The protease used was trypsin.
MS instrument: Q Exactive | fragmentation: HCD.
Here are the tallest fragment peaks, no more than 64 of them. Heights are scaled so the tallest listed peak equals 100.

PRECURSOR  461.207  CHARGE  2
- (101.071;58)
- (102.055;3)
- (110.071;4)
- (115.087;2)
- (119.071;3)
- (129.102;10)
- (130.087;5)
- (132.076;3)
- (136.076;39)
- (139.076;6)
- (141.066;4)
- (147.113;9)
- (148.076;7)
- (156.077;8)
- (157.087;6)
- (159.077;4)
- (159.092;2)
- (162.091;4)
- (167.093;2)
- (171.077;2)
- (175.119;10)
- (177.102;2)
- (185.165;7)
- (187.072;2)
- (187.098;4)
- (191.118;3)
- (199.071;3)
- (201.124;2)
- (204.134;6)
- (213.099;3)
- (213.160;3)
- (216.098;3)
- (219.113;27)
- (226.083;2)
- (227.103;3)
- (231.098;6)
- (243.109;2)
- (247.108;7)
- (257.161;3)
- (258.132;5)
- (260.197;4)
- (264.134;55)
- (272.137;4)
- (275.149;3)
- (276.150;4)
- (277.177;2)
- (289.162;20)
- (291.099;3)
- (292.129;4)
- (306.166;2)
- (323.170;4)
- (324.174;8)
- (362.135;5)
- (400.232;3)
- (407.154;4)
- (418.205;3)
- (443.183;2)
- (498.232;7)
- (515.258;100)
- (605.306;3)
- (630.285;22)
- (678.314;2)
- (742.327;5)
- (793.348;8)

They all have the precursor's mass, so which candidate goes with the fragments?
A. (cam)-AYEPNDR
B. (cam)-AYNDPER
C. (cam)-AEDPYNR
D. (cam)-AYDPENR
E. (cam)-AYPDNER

The answer is D.

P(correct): 0.90
Peak annotations: 101.071 = a1; 102.055 = E immonium; 136.076 = Y immonium; 175.119 = y1; 227.103 = internal-PE; 258.132 = y4++; 264.134 = a2; 272.137 = y2-NH3; 289.162 = y2; 292.129 = b2; 407.154 = b3; 418.205 = y3; 498.232 = y4-NH3; 515.258 = y4; 630.285 = y5; 793.348 = y6